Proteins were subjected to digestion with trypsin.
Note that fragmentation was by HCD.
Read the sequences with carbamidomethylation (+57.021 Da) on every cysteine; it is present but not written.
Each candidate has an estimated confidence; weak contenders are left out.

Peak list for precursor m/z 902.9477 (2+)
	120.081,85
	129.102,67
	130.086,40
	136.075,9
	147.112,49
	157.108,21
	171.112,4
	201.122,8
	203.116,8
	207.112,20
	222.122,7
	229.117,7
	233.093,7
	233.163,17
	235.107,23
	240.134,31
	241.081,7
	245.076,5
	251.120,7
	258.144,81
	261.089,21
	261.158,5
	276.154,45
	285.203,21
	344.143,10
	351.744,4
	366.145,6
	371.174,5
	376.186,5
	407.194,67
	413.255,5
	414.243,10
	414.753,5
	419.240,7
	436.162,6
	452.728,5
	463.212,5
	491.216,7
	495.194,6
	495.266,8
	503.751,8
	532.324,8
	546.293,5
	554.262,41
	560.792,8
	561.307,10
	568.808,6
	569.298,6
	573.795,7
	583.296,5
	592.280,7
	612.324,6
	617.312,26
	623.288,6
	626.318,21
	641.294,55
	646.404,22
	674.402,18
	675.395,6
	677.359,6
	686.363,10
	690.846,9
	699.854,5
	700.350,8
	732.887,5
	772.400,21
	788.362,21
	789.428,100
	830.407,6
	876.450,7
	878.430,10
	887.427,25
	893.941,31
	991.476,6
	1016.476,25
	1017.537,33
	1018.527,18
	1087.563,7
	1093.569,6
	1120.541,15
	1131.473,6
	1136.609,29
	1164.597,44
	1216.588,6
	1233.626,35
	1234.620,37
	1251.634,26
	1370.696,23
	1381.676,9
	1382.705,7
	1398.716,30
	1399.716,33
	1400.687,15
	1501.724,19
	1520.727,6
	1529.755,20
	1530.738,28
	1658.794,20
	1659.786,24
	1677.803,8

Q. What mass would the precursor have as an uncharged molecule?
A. Computed: 1803.881 Da. Method: (m/z − 1.00728) × 2.

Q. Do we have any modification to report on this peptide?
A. Yes (deamidation on Q13).

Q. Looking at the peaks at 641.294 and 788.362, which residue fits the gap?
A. The spacing comes out at 147.068. That corresponds to phenylalanine (F), residue mass 147.068.

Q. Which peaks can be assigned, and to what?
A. y1 at 147.112, y2 at 276.154, y3 at 407.194, y4 at 554.262, y5 at 641.294, y6 at 788.362, y8 at 1016.476, b2 at 285.203, b3 at 414.243, b4 at 561.307, b5 at 674.402, b6 at 789.428, b7(2+) at 452.728, b8 at 1017.537, b9 at 1164.597, b10 at 1251.634, b10(2+) at 626.318, b11 at 1398.716, b11(2+) at 699.854, b12 at 1529.755, b13 at 1658.794, y1-H2O at 129.102, y1-NH3 at 130.086, y2-H2O at 258.144, y5-H2O at 623.288, b6-NH3 at 772.400, b7-NH3 at 887.427, b9-H2O(2+) at 573.795, b10-H2O at 1233.626, b10-NH3 at 1234.620, b10-H2O(2+) at 617.312, b11-NH3 at 1381.676, b11-H2O(2+) at 690.846, a5 at 646.404, a9 at 1136.609, precursor-H2O(2+) at 893.941, internal-LD-CO at 201.122, internal-FS-CO at 207.112, internal-LD at 229.117, internal-MQ[Deamidated]-CO at 233.093, internal-FL-CO at 233.163, internal-FS at 235.107, internal-MQ[Deamidated] at 261.089, internal-FL at 261.158, internal-LDD at 344.143, internal-SFM at 366.145, internal-FLD at 376.186, imm. F at 120.081, b11(2+) M+1 at 700.350, b11 M+1 at 1399.716, b13 M+1 at 1659.786

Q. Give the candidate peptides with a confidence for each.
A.
1. RKEFLDDLFSFMQ[Deamidated]K (confidence 99%)

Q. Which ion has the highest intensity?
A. The ion b6 accounts for m/z 789.428: the first 6 residues (RKEFLD), charge 1+.

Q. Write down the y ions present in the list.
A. y1, y2, y3, y4, y5, y6 and y8.

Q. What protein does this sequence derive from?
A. AT-rich interactive domain-containing protein 3A (ARID3A, Q99856), residues 241 to 254 (not unique: other genes encoding it, 1).

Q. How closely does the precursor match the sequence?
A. From the calculated m/z, 902.9506, an error of -3.2 ppm follows.